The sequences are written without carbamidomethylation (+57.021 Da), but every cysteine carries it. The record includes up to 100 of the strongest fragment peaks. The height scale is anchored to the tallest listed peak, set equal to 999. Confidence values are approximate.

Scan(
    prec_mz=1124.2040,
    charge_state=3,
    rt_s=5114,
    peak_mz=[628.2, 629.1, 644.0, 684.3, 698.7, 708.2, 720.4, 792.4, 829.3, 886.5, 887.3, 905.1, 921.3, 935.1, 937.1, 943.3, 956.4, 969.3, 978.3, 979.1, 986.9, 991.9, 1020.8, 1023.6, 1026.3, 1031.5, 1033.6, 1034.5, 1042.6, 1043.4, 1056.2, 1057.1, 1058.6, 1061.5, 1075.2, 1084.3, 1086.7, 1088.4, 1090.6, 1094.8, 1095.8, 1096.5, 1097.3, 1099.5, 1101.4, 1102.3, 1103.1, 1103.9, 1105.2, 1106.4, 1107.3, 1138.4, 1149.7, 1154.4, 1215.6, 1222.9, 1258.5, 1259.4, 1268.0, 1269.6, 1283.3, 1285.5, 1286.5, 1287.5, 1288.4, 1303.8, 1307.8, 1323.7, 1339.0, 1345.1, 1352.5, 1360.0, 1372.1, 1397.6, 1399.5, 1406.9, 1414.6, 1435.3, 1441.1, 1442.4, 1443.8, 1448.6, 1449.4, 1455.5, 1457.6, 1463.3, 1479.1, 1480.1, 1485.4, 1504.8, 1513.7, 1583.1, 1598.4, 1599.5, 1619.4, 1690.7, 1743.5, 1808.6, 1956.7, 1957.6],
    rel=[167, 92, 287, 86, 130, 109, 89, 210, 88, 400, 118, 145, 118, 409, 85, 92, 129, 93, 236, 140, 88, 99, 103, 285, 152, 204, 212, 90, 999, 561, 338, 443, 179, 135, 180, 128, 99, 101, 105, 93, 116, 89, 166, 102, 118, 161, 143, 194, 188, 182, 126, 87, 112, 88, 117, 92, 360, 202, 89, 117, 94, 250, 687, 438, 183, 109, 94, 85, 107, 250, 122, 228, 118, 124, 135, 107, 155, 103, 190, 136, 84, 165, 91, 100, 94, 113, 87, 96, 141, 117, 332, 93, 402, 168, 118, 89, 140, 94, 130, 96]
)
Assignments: 886.5 -> y16^2, 905.1 -> b15^2, 978.3 -> b16^2, 1042.6 -> b17^2, 1056.2 -> y19^2, 1102.3 -> y10, 1258.5 -> b10, 1259.4 -> b10 M+1, 1286.5 -> y12, 1287.5 -> y12 M+1, 1397.6 -> y13-NH3 or b24-H2O^2, 1406.9 -> b24^2, 1414.6 -> y13, 1441.1 -> y25^2, 1463.3 -> b25^2, 1598.4 -> b13, 1599.5 -> b13 M+1, 1808.6 -> b15
Sequence: FILDGWHEMEPENPLFQPSPSMNN[Deamidated]LVAQK picked at isotope +1
Match confidence: moderate, 80%
Observed mass: 3369.590 Da (M+1 peak)

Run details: Digestion was done with trypsin. Fragmentation = CID. Fragment masses are of low resolution, good to about 0.5 m/z.